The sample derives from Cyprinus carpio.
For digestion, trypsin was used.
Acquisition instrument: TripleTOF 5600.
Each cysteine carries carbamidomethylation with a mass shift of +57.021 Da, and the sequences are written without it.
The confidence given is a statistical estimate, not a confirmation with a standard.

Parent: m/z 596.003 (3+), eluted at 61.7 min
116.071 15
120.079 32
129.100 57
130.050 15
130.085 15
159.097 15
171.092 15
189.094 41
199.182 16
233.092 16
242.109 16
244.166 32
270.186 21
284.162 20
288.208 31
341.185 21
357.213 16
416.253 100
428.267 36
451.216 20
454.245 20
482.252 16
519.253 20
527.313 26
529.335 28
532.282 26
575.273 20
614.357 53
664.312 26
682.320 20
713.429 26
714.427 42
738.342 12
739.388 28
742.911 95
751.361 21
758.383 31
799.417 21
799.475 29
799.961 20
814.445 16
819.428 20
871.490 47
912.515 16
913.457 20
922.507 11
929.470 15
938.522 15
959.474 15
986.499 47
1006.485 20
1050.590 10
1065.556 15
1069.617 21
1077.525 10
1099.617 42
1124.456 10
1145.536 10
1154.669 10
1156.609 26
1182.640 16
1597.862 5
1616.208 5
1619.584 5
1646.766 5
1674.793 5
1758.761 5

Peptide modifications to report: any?
None to report.

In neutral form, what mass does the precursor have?
1784.987 Da, found by subtracting 1.00728 from the m/z and multiplying the difference by 3.

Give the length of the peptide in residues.
17 residues in total.

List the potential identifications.
TSIGSLKLDINDLPATK
Estimated confidence: near certain, 99%
Alternative assignments: none in contention

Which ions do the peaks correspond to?
116.07: y2-NH3²⁺ | 130.09: y1-NH3 | 284.16: b3-H2O | 341.19: b4-H2O | 357.21: int(KLD) | 416.25: y4 | 529.34: y5 | 614.36: y11²⁺ | 742.91: y14²⁺ | 799.48: y15²⁺ | 871.49: y8 | 986.50: y9 | 1099.62: y10

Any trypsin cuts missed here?
Cleavage was missed after K7, for a total of 1.